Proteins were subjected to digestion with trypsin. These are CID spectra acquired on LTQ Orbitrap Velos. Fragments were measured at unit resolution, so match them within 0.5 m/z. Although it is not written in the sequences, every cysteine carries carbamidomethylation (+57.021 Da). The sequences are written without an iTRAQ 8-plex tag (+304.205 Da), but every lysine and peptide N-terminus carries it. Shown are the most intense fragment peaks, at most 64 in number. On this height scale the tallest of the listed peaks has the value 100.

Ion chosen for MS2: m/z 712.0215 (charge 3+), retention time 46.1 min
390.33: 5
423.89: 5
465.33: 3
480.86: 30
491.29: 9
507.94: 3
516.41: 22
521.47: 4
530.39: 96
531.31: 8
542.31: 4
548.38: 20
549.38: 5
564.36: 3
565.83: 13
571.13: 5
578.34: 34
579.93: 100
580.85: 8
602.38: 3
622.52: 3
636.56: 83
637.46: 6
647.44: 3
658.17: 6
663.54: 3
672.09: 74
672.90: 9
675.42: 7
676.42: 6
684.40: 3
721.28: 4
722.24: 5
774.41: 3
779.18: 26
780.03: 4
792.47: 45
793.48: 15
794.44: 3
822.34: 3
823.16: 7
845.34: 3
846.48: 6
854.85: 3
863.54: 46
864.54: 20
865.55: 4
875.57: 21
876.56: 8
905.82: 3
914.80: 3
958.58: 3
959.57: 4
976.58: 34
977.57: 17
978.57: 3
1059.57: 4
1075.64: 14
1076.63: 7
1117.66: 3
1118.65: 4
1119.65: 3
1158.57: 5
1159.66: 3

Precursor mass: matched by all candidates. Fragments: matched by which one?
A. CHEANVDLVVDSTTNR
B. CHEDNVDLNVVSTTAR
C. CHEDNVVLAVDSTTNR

Candidate C, CHEDNVVLAVDSTTNR. Matched b and y ion counts: 14 for A, 8 for B and 21 for C.

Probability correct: 0.99
Fragment matches: 390.33 (y3) | 465.33 (b1) | 480.86 (b5²⁺) | 491.29 (y4) | 530.39 (b6²⁺) | 578.34 (y5) | 579.93 (b7²⁺) | 602.38 (b2) | 636.56 (b8²⁺) | 672.09 (b9²⁺) | 675.42 (y6-H2O) | 774.41 (y7-H2O) | 779.18 (b11²⁺) | 792.47 (y7) | 793.48 (y7 isotope) | 846.48 (b4) | 863.54 (y8) | 864.54 (y8 isotope) | 958.58 (y9-H2O) | 959.57 (y9-NH3) | 976.58 (y9) | 977.57 (y9 isotope) | 1059.57 (b6) | 1075.64 (y10) | 1076.63 (y10 isotope) | 1158.57 (b7) | 1159.66 (b7 isotope)